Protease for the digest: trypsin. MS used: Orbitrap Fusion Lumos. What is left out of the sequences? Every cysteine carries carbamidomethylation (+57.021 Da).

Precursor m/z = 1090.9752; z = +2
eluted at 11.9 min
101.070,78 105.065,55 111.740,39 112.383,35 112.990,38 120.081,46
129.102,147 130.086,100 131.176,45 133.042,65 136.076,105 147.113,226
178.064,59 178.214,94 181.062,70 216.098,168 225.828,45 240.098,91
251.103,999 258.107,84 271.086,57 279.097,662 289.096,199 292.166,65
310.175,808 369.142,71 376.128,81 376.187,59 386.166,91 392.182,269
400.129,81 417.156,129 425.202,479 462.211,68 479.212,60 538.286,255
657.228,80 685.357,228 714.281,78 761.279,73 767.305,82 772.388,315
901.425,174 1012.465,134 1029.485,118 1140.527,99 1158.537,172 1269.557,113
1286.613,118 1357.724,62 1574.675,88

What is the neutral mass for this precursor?
2179.936 Da = 2 × (m/z − 1.00728).

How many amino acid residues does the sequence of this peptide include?
Residue count: 17.

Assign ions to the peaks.
147.113 is y1+; 310.175 is y2+; 425.202 is y3+; 538.286 is y4+; 685.357 is y5+; 772.388 is y6+; 901.425 is y7+; 1029.485 is y8+; 1158.537 is y9+; 1574.675 is y12+; 279.097 is b2+; 392.182 is b3+; 479.212 is b4+; 767.305 is b6+; 129.102 is y1-H2O+; 130.086 is y1-NH3+; 292.166 is y2-H2O+; 1012.465 is y8-NH3+; 1140.527 is y9-H2O+; 1269.557 is y10-NH3+; 251.103 is a2+; 216.098 is int(SQ); 240.098 is int(QE-H2O); 258.107 is int(QE); 289.096 is int(QC); 376.128 is int(SQC); 376.187 is int(FID); 386.166 is int(QQE); 417.156 is int(QCQ); 101.070 is immonium Q; 120.081 is immonium F; 133.042 is immonium C(cam); 136.076 is immonium Y

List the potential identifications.
DYLSQCQQEQESFIDYK
Conf.: 0.99

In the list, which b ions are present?
b2, b3, b4 and b6.

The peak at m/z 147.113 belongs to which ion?
What appears at m/z 147.113 is y1+, namely the last residue (K), charge 1+.

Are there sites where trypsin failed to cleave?
Zero missed sites.

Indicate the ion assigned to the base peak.
m/z 251.103 = a2+; the first 2 residues (DY), charge 1+, minus CO.